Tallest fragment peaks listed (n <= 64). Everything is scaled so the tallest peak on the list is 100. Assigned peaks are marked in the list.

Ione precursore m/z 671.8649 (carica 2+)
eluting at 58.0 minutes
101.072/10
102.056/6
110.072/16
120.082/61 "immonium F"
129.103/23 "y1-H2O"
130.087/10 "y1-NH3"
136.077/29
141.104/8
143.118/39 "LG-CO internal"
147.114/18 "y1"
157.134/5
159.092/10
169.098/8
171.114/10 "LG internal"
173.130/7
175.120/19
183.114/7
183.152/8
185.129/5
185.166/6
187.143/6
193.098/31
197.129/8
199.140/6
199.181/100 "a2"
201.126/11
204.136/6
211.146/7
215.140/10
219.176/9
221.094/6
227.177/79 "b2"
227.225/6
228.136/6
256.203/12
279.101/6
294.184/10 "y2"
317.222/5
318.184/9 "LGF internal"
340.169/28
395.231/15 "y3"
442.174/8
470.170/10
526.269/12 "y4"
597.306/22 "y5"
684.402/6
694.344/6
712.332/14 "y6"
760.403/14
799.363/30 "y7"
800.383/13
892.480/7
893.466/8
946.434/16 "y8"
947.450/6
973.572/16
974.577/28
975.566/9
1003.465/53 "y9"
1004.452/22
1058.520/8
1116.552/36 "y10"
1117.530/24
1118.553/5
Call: ILLGFSDAMTFK (leaning, 65%); alternatively LLLGFSDAMTFK (doubtful, 35%)

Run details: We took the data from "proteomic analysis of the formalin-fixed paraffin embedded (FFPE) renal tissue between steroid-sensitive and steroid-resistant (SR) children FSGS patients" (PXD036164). The biological material was derived from Homo sapiens. Sample details: material: kidney biopsy, formalin-fixed paraffin-embedded; clinical group: focal segmental glomerulosclerosis (children). Digestion protease: trypsin. Peptides were fragmented with HCD and the spectra were recorded on Q Exactive HF.